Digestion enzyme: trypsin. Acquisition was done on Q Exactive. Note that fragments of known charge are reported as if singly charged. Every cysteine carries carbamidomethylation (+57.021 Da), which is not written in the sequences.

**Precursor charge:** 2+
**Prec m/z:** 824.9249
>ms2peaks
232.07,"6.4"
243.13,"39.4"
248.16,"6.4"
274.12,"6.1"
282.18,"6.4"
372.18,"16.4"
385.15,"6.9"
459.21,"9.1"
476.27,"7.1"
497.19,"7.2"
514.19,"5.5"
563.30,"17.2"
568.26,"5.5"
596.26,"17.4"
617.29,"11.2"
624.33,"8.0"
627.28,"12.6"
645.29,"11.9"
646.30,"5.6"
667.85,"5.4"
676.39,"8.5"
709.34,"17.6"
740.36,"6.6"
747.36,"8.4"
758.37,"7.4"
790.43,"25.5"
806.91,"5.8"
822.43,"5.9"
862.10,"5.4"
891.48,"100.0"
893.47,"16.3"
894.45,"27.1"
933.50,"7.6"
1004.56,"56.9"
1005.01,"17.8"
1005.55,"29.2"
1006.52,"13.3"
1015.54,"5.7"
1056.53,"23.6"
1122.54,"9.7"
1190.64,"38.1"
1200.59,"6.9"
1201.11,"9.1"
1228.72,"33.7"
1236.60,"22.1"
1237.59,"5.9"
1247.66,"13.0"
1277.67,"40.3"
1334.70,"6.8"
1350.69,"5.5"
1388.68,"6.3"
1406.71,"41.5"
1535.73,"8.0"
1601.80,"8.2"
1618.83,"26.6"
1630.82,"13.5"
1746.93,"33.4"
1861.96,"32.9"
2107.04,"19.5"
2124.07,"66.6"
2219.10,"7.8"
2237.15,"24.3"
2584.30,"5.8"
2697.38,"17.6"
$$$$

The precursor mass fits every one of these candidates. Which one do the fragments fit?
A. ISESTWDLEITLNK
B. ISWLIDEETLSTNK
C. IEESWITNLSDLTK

The answer is C, IEESWITNLSDLTK. Matching the b and y ions to the spectrum gives 2 for A, 2 for B and 15 for C.

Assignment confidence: 99%
Fragment ions: 891.48 (y8) | 1004.56 (y9) | 1406.71 (y12) | 1277.67 (y11) | 243.13 (b2) | 1190.64 (y10) | 790.43 (y7) | 563.30 (y5) | 372.18 (b3) | 627.28 (b5-H2O) | 645.29 (b5) | 617.29 (a5) | 459.21 (b4) | 676.39 (y6) | 758.37 (b6) | 476.27 (y4) | 740.36 (b6-H2O) | 248.16 (y2) | 274.12 (SW internal)